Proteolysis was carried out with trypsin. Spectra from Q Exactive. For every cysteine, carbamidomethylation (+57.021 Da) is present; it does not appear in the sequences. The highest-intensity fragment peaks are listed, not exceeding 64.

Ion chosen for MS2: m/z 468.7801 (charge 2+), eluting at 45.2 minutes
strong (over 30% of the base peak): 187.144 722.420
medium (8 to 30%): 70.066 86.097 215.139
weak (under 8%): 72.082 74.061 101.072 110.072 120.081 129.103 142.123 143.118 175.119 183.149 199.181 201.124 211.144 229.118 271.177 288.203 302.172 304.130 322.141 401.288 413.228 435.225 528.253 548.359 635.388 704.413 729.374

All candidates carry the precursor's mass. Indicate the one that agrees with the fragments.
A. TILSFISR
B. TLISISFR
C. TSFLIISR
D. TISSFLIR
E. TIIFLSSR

TISSFLIR, labeled D. Looking at matched b and y ions, we get 3 for A, 3 for B, 1 for C, 8 for D and 3 for E.

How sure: 99%
Assignments:
175.119 → y1
288.203 → y2
401.288 → y3
548.359 → y4
635.388 → y5
722.420 → y6
215.139 → b2
302.172 → b3
271.177 → y2-NH3
704.413 → y6-H2O
74.061 → a1
187.144 → a2
201.124 → IS internal
304.130 → SSF-H2O internal
322.141 → SSF internal
435.225 → ISSF internal
86.097 → immonium L/I
120.081 → immonium F